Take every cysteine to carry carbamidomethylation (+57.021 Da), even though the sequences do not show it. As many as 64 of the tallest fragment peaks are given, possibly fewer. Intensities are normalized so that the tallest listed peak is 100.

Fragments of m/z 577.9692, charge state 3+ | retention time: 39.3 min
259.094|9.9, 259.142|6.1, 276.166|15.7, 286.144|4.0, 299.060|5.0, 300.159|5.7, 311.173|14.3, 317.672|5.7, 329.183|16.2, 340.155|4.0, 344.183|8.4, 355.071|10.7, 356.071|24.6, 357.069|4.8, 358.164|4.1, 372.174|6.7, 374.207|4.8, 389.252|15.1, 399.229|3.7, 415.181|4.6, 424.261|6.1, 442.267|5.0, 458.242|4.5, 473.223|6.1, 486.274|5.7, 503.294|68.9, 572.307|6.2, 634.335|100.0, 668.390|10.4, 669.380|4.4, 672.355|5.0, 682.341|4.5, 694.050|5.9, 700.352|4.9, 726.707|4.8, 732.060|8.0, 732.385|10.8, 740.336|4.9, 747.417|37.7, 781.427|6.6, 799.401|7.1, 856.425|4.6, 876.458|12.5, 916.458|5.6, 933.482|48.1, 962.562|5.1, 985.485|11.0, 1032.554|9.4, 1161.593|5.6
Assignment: GGITLEEVGEIMNLTR (confident)
Modifications: none; Cleavages seen: 11 of 15; Precursor neutral mass: 1730.886 Da; Order taken from the database: G1-T4, T15-R16
Annotated peaks: 634.335 = y_5+, 503.294 = y_4+, 933.482 = y_8+, 747.417 = y_6+, 329.183 = b_4+, 276.166 = y_2+, 389.252 = y_3+, 311.173 = b_4-H2O+, 876.458 = y_7+, 985.485 = b_10+, 259.094 = int EE, 1032.554 = y_9+, 344.183 = int TLE, 372.174 = int LEE, 259.142 = y_2-NH3+, 473.223 = int TLEE, 424.261 = b_5-H2O+, 486.274 = y_4-NH3+, 317.672 = y_5++, 1161.593 = y_10+, 916.458 = y_8-NH3+, 672.355 = a_7+, 442.267 = b_5+, 700.352 = b_7+, 374.207 = y_6++, 415.181 = int EEVG, 682.341 = b_7-H2O+, 458.242 = y_8-H2O++, 358.164 = int EEV

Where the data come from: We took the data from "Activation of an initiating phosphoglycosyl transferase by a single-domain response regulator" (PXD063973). The analysed material came from Myxococcus xanthus DK 1622. Recorded for this sample: strain: DK1622 background; material: cells. Digested with trypsin. The mass spectrometer used was Orbitrap Exploris 480, with HCD as the fragmentation method.